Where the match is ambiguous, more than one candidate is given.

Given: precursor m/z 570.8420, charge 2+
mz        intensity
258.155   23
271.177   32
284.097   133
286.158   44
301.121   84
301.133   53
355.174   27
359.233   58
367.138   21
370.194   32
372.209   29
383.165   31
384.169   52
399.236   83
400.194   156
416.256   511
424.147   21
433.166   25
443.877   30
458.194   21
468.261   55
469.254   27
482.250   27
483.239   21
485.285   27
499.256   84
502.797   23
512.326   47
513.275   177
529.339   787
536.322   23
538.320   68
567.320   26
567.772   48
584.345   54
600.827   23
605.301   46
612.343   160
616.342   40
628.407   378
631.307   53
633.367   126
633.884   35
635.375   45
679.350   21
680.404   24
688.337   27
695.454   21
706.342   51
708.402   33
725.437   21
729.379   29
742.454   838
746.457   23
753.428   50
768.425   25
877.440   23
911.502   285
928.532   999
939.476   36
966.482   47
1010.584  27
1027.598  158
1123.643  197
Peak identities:
359.23 y3
416.26 y4
529.34 y5
628.41 y6
742.45 y7
928.53 y8
1027.60 y9
399.24 b3
513.28 b4
612.34 b5
725.44 b6
271.18 y2-NH3
911.50 y8-NH3
1010.58 y9-NH3
708.40 b6-NH3
485.29 a4
400.19 internal VWN
Plausible peptides:
  IVWNVLGALR (firm)
PTMs: none
Formula: C54H89N15O12
Calculated monoisotopic mass: 1139.6815 Da
Precursor error: -10.6 ppm
Backbone bonds with an ion: 7 of 9
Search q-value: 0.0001
Measured neutral mass: 1139.669 Da
Order taken from the database: A8-R10

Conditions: Digested with trypsin.